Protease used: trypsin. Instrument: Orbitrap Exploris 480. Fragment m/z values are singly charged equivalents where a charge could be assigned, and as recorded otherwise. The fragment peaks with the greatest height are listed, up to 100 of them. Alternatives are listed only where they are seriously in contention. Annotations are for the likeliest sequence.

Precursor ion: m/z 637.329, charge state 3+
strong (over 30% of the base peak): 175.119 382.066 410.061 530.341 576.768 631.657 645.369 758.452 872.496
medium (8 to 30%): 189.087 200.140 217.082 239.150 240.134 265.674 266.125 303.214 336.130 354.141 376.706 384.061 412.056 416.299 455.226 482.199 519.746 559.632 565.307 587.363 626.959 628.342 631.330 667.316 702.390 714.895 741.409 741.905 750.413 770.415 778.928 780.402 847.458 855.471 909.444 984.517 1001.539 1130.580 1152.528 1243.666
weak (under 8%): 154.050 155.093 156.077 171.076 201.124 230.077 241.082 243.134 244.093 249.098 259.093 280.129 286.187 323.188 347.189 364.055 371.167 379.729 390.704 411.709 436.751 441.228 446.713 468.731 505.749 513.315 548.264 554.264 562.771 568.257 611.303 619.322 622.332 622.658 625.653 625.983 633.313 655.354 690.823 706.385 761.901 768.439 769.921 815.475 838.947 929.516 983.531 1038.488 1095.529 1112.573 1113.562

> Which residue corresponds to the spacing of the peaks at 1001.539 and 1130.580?
The observed gap, 129.041, agrees with the residue mass of glutamate (E), 129.043.

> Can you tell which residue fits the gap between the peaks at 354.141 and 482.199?
It works out to 128.058, which fits glutamine (Q) (residue mass 128.059).

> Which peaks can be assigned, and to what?
175.119 (y1), 303.214 (y2), 416.299 (y3), 530.341 (y4), 265.674 (y4++), 645.369 (y5), 323.188 (y5++), 758.452 (y6), 379.729 (y6++), 872.496 (y7), 436.751 (y7++), 1001.539 (y8), 1130.580 (y9), 1243.666 (y10), 622.332 (y10++), 714.895 (y11++), 778.928 (y12++), 847.458 (y13++), 565.307 (y13+++), 217.082 (b2), 354.141 (b3), 482.199 (b4), 667.316 (b5), 780.402 (b6), 390.704 (b6++), 909.444 (b7), 455.226 (b7++), 1038.488 (b8), 519.746 (b8++), 1152.528 (b9), 576.768 (b9++), 633.313 (b10++), 690.823 (b11++), 286.187 (y2-NH3), 200.140 (y3-NH3++), 513.315 (y4-NH3), 628.342 (y5-NH3), 855.471 (y7-NH3), 983.531 (y8-H2O), 984.517 (y8-NH3), 1112.573 (y9-H2O), 1113.562 (y9-NH3), 706.385 (y11-NH3++), 769.921 (y12-H2O++), 770.415 (y12-NH3++), 838.947 (y13-NH3++), 336.130 (b3-H2O), 446.713 (b7-NH3++), 568.257 (b9-NH3++), 189.087 (a2), 631.330 (parent-H2O+++), 631.657 (parent-NH3+++), 230.077 (DN internal), 241.082 (EE-H2O internal), 243.134 (LE internal), 244.093 (EN internal), 259.093 (EE internal), 266.125 (HQ internal)

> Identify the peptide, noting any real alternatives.
1. SEHQK(+57.02)LEENIDNIKR (probable)